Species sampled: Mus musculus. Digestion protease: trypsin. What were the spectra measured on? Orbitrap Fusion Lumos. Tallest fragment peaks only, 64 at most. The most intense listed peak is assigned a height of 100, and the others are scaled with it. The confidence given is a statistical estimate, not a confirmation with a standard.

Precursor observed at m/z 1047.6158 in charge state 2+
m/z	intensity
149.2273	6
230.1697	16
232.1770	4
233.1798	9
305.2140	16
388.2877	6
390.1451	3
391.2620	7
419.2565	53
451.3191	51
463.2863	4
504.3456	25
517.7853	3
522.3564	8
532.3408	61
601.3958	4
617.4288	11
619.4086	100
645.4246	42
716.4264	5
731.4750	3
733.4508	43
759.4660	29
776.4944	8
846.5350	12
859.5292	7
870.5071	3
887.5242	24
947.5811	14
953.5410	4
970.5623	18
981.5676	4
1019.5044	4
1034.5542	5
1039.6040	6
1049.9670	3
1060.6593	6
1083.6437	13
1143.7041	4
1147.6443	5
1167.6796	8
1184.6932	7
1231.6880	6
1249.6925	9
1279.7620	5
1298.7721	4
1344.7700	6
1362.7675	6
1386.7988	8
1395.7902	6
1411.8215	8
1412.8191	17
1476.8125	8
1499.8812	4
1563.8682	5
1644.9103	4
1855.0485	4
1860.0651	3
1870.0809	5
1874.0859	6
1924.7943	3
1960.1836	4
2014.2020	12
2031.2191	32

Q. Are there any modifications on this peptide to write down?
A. Yes: a TMTpro tag on the N-terminus, oxidation on M6 and a TMTpro tag on K13.

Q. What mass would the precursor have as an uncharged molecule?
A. Neutral mass: 2093.217 Da; formula: (m/z − 1.00728) × 2.

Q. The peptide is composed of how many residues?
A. Number of residues: 13.

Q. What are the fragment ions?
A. 305.21 intact tag, 390.15 internal NQM[Oxidation], 391.26 a1, 419.26 b1, 451.32 y1, 504.35 a2, 522.36 y2, 532.34 b2, 601.40 y3-H2O, 617.43 a3, 619.41 y3, 645.42 b3, 716.43 y4-NH3, 731.48 a4, 733.45 y4, 759.47 b4, 846.54 y5, 859.53 a5, 887.52 b5, 947.58 y6, 970.56 b6-CH4SO, 1034.55 b6, 1060.66 y7, 1083.64 b7-CH4SO, 1143.70 y8-CH4SO, 1147.64 b7, 1184.69 b8-CH4SO, 1411.82 b10-CH4SO

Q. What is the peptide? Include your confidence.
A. [TMTpro]-NLINQM[Oxidation]LTINPAK[TMTpro] (99%)

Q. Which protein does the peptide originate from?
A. Calcium/calmodulin-dependent protein kinase type II subunit beta (Camk2b, P28652), residues 247 to 259; the same sequence is also encoded elsewhere (other genes: 1).